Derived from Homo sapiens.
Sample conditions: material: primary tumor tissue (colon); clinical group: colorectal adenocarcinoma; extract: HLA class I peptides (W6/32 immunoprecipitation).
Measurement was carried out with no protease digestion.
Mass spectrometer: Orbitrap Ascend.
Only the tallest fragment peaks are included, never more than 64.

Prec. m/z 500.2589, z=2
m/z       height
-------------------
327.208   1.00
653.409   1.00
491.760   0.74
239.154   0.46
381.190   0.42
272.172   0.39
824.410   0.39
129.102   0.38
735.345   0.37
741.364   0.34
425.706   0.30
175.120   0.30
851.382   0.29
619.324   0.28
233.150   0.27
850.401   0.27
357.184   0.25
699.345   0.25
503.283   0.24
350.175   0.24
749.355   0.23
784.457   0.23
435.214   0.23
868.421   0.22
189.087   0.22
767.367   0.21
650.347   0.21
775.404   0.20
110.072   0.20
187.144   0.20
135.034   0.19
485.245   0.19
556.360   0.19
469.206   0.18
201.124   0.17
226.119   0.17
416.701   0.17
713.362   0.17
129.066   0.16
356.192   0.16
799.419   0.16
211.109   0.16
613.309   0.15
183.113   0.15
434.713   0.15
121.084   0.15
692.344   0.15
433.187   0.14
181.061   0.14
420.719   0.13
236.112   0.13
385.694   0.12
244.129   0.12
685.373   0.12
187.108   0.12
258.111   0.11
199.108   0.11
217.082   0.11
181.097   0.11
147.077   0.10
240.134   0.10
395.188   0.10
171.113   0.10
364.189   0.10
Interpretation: KDHPTTSTL
Est. probability: 0.90
Modified residues: none
Molecular formula: C42H70N12O16
Theoretical neutral mass: 998.5033 Da
Precursor mass error: -0.0 ppm
Bond coverage: 4 of 8
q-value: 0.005
Taxon: Homo sapiens
Interpreted peaks: imm H 110.072 | b2-H2O 226.119 | y2 233.150 | b2 244.129 | b3 381.190 | b8-H2O++ 425.706 | b8++ 434.713 | y6 619.324 | b7-H2O 749.355 | b7 767.367 | b8-H2O 850.401 | b8-NH3 851.382 | b8 868.421